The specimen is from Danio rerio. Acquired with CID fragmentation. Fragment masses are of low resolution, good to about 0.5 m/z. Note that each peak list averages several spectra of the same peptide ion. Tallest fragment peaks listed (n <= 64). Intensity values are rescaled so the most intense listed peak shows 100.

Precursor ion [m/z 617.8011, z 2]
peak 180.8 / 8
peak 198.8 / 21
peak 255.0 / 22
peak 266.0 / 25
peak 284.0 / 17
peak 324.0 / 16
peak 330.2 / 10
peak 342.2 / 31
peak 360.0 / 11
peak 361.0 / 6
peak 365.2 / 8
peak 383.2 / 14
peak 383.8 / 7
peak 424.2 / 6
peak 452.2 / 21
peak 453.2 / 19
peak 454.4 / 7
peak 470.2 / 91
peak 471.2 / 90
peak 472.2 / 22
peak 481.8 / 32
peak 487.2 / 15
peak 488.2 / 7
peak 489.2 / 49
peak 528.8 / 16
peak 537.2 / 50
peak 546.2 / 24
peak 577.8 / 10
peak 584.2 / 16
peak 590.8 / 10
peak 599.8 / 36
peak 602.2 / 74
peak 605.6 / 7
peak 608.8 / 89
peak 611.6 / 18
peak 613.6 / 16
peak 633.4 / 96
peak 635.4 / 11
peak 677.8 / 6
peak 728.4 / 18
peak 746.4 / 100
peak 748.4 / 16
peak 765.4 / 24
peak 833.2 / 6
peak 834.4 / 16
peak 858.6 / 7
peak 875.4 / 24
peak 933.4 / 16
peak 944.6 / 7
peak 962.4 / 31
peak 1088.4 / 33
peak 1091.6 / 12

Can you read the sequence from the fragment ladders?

A neutral mass of 1233.588 Da follows from the precursor at m/z 617.8011 with charge 2+.

y series, read from the C-terminus, beginning at water plus a proton (19.018):
y2 284.0: +265.0 = possibly H + K/Q (order not shown)
y3 383.2: +99.2 = V
y4 470.2: +87.0 = S
y5 633.4: +163.2 = Y
y6 746.4: +113.0 = L/I
y7 875.4: +129.0 = E
y8 962.4: +87.0 = S
y9 1091.6: +129.2 = E
Beyond the last y ion, up to the whole peptide (MH+): 143.0 = a gap, not read here

Start at 1.007 (a proton) and follow the b series from the N-terminus:
b(n) 360.0: +359.0 = a gap, not read here
b(n) 489.2: +129.2 = E
b(n) 602.2: +113.0 = L/I
b(n) 765.4: +163.2 = Y
b(n) 1088.4: +323.0 = possibly H + W (order not shown)
Delta mass, final b ion to full peptide (MH+ minus water): 128.2 = K/Q

Given the precursor mass, the b ion at 1088.4 and the y ion at 284.0 break bonds that are 136.8 apart: H

Result: {143.0}ESELYSVH(K/Q), incomplete where a mass is shown. Mass does not tell L from I, so L stands for either.

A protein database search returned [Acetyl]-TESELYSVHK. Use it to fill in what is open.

The gap of 143.0 is [Acetyl]-T, calculated 143.058.
Peptide mass: 1233.588 Da (calculated).

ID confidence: 99%
Annotated peaks:
* 255.0 = b2-H2O
* 284.0 = y2
* 360.0 = b3
* 365.2 = y3-H2O
* 383.2 = y3
* 452.2 = y4-H2O
* 470.2 = y4
* 481.8 = y8^2
* 489.2 = b4
* 546.2 = y9^2
* 584.2 = b5-H2O
* 602.2 = b5
* 608.8 = precursor-H2O^2
* 633.4 = y5
* 728.4 = y6-H2O
* 746.4 = y6
* 765.4 = b6
* 875.4 = y7
* 933.4 = b8-H2O
* 944.6 = y8-H2O
* 962.4 = y8
* 1088.4 = b9
* 1091.6 = y9